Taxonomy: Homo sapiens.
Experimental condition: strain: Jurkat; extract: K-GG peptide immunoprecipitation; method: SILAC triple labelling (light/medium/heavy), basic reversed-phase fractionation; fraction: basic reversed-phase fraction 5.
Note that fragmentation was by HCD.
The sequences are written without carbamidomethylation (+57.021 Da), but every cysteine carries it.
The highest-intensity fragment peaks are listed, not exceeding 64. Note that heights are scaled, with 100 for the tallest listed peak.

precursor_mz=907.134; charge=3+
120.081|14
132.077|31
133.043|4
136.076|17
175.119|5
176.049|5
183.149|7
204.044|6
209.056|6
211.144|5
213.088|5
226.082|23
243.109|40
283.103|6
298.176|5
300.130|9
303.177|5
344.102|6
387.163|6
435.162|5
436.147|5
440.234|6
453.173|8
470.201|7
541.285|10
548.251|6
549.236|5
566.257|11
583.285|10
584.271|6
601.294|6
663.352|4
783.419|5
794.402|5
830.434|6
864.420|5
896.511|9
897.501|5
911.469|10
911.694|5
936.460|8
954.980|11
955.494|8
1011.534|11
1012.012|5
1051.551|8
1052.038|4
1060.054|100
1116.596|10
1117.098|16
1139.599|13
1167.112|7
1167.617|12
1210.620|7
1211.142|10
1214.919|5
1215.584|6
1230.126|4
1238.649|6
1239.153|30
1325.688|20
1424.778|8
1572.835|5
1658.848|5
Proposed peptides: {"NQGSTLPLSYSFVSVQDLKTHQ[Deamidated]RL": "60%", "NQGSTLPLSYSFVSVQ[Deamidated]DLKTHQRL": "30%"}
The fragments leave the site open.
Taxon: Homo sapiens; Neutral mass: 2718.380 Da
Interpreted peaks (first sequence):
120.081|14 = Imm-F
132.077|31 = unknown
133.043|4 = unknown
136.076|17 = Imm-Y
175.119|5 = unknown
176.049|5 = unknown
183.149|7 = int. LP-CO
204.044|6 = unknown
209.056|6 = unknown
211.144|5 = int. LP
213.088|5 = unknown
226.082|23 = b2-NH3
243.109|40 = b2
283.103|6 = b3-NH3
298.176|5 = int. PLS
300.130|9 = b3
303.177|5 = unknown
344.102|6 = unknown
387.163|6 = b4
435.162|5 = unknown
436.147|5 = unknown
440.234|6 = unknown
453.173|8 = unknown
470.201|7 = b5-H2O
541.285|10 = unknown
548.251|6 = unknown
549.236|5 = unknown
566.257|11 = unknown
583.285|10 = b6-H2O
584.271|6 = b6-NH3
601.294|6 = b6
663.352|4 = y11^2
783.419|5 = unknown
794.402|5 = b8-NH3
830.434|6 = unknown
864.420|5 = unknown
896.511|9 = y7
897.501|5 = unknown
911.469|10 = y15^2
911.694|5 = unknown
936.460|8 = unknown
954.980|11 = y16^2
955.494|8 = unknown
1011.534|11 = y17^2
1012.012|5 = unknown
1051.551|8 = y18-NH3^2
1052.038|4 = unknown
1060.054|100 = y18^2
1116.596|10 = y19^2
1117.098|16 = y19^2 13C
1139.599|13 = y9
1167.112|7 = y20^2
1167.617|12 = y20^2 13C
1210.620|7 = y21^2
1211.142|10 = unknown
1214.919|5 = unknown
1215.584|6 = unknown
1230.126|4 = y22-H2O^2
1238.649|6 = unknown
1239.153|30 = y22^2
1325.688|20 = y11
1424.778|8 = y12
1572.835|5 = unknown
1658.848|5 = y14